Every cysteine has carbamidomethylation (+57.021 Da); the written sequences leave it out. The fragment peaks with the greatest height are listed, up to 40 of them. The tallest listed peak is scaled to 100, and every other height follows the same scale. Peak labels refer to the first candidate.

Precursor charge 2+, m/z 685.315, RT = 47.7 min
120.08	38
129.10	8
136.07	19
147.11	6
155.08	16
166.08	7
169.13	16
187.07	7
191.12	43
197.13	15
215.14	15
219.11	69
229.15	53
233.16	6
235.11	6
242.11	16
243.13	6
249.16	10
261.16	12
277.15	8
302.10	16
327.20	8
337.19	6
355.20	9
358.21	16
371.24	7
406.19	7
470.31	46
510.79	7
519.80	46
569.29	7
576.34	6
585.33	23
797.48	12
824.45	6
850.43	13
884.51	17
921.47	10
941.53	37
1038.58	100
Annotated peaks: 147.11 is y(1) +K, 850.43 is y(8), 921.47 is y(9) +A, 187.07 is b(2) +AD, 302.10 is b(3) +D, 129.10 is y(1)-H2O, 229.15 is y(2)-NH3, 120.08 is imm. F
Peptide call: ADDFASEVASMVK - good, 90%
Theoretical neutral mass: 1368.6231 Da; Matched intensity: 19%; Bond coverage: 5 of 12; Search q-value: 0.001

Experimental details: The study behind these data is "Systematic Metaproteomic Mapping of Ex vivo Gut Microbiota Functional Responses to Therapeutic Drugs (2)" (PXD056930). Digest: trypsin. Setup: Orbitrap Exploris 480, HCD.